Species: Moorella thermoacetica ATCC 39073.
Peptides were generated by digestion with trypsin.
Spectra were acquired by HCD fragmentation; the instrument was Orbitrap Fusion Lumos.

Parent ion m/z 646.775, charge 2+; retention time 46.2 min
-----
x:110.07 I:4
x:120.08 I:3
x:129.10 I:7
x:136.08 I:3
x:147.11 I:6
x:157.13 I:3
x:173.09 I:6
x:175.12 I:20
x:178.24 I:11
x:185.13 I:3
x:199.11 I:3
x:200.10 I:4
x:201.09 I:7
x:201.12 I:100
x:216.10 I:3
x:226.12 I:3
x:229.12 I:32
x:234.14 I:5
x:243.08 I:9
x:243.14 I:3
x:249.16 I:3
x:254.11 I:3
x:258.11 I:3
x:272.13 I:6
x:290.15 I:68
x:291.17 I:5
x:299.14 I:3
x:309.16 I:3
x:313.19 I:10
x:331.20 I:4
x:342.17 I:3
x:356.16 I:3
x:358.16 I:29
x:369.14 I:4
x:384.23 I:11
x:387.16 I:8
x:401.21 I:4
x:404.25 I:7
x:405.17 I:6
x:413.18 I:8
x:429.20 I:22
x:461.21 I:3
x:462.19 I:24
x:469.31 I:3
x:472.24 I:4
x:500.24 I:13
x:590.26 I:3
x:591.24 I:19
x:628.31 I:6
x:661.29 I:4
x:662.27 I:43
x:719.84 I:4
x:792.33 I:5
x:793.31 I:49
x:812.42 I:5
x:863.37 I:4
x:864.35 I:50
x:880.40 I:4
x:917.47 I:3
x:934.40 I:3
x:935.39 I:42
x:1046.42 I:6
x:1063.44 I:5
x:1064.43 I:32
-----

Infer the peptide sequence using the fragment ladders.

The precursor sits at m/z 646.775 with charge 2+, so the neutral mass is 1291.535 Da.

y series (read from the C-terminus; start 19.018, water plus a proton):
y1 175.12: +156.10 = R
y2 290.15: +115.03 = D
y3 405.17: +115.02 = a mass that would fit D
y4 462.19: +57.02 = G
y5 591.24: +129.05 = E
y6 662.27: +71.03 = A
y7 793.31: +131.04 = M
y8 864.35: +71.04 = A
y9 935.39: +71.04 = A
y10 1064.43: +129.04 = E
Intact peptide (MH+) less the final y ion: 228.11 = a gap (could be D + L/I, or E + V, or M + P, in either order)

b ladder (N-terminus first), start = proton (1.007):
b2 229.12: +228.11 = a gap (could be D + L/I, or E + V, or M + P, in either order)
b3 358.16: +129.04 = E
b4 429.20: +71.04 = A
b5 500.24: +71.04 = A

Partial sequence: [228.11 Da]EAAMAEG[115.02 Da]DR.

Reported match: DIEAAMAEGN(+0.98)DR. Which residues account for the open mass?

228.11: DI, 228.111 by calculation
115.02: N(+0.98), 115.027 by calculation
The peptide's calculated mass is 1291.535 Da.

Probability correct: 0.99
Peaks accounted for: 201.12: a2 | 290.15: y2 | 864.35: y8 | 793.31: y7 | 662.27: y6 | 935.39: y9 | 1064.43: y10 | 229.12: b2 | 358.16: b3 | 462.19: y4 | 429.20: b4 | 175.12: y1 | 591.24: y5 | 500.24: b5 | 201.09: int(EA) | 405.17: y3 | 272.13: int(EAA) | 1046.42: y10-H2O | 173.09: int(EA-CO) | 243.14: int(IE) | 254.11: int(EAA-H2O) | 258.11: int(AEG)